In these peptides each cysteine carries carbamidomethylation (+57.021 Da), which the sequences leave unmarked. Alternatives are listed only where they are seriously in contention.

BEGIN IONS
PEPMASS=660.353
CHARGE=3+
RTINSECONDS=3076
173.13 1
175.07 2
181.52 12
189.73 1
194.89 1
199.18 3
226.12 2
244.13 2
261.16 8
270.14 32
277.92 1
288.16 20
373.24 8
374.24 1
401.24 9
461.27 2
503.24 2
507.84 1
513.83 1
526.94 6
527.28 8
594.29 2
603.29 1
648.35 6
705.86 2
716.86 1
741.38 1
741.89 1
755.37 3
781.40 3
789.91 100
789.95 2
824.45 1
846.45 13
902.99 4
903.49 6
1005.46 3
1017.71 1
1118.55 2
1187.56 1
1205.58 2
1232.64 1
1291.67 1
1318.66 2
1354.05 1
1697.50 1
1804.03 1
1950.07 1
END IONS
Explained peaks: y2 +NK = 261.16, y3 +I = 374.24, y4 +S = 461.27, y7 +SYI = 824.45, y11^2 = 648.35, y12^2 +D = 705.86, y13^2 +A = 741.38, y14^2 +P = 789.91, y15^2 +I = 846.45, y16^2 +L = 902.99, b2 +SS = 175.07, b3 +L = 288.16, b4 +I = 401.24, y2-NH3 = 244.13, y14-NH3^2 = 781.40, b3-H2O = 270.14, a4 = 373.24, y13^2 13C = 741.89, y16^2 13C = 903.49
Peptide candidates:
#1 SSLIPADTRVDSYISINK [99%]
Modified residues: none
Chemical formula: C86H143N23O30
Calculated monoisotopic mass: 1978.0371 Da
Bonds covered: 10 of 17
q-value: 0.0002
Protein match: Bardet-Biedl syndrome 2 protein homolog (CHLRE_06g257250v5, A0A2K3DMF6)

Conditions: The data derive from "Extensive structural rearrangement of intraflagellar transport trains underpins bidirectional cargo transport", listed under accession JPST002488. The biological source of the sample is Chlamydomonas reinhardtii. Sample details: strain: CC-4422 (dhc1b-3, mt+); genotype: dhc1b-3 temperature-sensitive dynein-2 heavy chain mutant; material: cilia; treatment: 34 °C for 10 hours, in situ DSSO cross-linking; medium: Tris-acetate-phosphate (TAP); extract: DSSO cross-linked peptides, size exclusion chromatography fraction; fraction: SEC C4. enzyme=trypsin. The data come from Orbitrap Eclipse.